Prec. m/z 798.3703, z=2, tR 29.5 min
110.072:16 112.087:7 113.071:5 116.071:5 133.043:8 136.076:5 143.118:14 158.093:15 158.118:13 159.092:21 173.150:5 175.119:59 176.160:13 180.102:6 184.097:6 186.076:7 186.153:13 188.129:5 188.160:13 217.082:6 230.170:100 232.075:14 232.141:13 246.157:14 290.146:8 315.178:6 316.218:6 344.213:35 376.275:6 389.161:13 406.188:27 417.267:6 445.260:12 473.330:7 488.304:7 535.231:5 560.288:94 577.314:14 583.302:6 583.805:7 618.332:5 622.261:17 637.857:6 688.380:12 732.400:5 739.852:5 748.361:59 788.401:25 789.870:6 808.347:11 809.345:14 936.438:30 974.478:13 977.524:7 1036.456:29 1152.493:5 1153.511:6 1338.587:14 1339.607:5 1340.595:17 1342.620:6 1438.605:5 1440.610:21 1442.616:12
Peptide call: [TMT6plex]-NTDK[Succinyl]WSEC[Carbamidomethyl]AR
Match confidence: fairly confident
Alternatives: none close
PTMs: a TMT 6/10/11-plex tag on the N-terminus, succinylation on K4 and carbamidomethylation on C8; Elemental formula: C63[13C]4H103N18[15N]O24S; Matched intensity: 55%; Bonds covered: 9 of 9; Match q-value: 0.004
Assigned peaks:
m/z 112.09: Imm-R-17
m/z 133.04: Imm-C(cam)
m/z 158.09: y1-17
m/z 159.09: Imm-W
m/z 175.12: y1
m/z 217.08: internal-TD
m/z 230.17: intact tag
m/z 232.08: internal-C[Carbamidomethyl]A
m/z 246.16: y2
m/z 316.22: a1
m/z 344.21: b1
m/z 389.16: y3-17
m/z 406.19: y3
m/z 417.27: a2
m/z 445.26: b2
m/z 535.23: y4
m/z 560.29: b3
m/z 622.26: y5
m/z 788.40: b4
m/z 808.35: y6
m/z 974.48: b5
m/z 1036.46: y7

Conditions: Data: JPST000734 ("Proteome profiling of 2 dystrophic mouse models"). This sample is of Mus musculus origin. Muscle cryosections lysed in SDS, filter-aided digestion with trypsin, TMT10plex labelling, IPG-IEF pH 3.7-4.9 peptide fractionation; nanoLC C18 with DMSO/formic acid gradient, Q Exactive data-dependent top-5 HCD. Recorded for this sample: strain: C57BL/6 background; material: tibialis anterior muscle; health: mixed: healthy and Duchenne muscular dystrophy models; multiplexed genotypes: wild type, mdx, mdx52 (3 mice each); fraction: IEF fraction 22. Proteins were cut into peptides with trypsin. Instrument and fragmentation method: Q Exactive, HCD.